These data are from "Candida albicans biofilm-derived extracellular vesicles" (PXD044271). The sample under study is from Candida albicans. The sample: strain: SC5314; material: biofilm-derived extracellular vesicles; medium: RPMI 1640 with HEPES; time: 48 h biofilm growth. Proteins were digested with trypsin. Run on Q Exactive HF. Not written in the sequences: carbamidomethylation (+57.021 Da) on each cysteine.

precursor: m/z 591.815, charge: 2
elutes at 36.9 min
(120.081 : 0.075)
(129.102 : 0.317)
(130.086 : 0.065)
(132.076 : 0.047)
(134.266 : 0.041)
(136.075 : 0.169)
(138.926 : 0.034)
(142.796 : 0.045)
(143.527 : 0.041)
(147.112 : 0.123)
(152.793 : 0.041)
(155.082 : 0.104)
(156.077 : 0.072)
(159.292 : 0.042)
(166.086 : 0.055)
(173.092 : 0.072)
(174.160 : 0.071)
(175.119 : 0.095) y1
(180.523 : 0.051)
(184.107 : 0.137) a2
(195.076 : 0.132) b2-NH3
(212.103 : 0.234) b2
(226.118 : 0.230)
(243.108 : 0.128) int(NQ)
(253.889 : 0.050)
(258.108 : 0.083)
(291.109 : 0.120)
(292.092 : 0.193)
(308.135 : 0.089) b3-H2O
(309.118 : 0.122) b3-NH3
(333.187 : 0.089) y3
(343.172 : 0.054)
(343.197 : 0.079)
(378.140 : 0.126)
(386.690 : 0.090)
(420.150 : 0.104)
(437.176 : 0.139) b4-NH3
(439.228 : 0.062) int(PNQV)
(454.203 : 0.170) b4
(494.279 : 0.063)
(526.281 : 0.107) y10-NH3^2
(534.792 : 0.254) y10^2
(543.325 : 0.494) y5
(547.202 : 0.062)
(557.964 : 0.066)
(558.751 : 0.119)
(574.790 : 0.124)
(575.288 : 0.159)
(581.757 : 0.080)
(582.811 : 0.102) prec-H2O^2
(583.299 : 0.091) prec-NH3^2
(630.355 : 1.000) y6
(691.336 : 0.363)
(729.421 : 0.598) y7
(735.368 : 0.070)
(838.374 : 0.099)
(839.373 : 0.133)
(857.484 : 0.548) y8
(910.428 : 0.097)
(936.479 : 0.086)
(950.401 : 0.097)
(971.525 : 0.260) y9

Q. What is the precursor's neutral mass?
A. By the relation M = (m/z − 1.00728) × 2, M is 1181.615 Da.

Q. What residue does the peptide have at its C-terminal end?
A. Arginine (R).

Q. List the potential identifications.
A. NPNQVSPLSAR
Conf.: very high

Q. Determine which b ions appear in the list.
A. b2 and b4.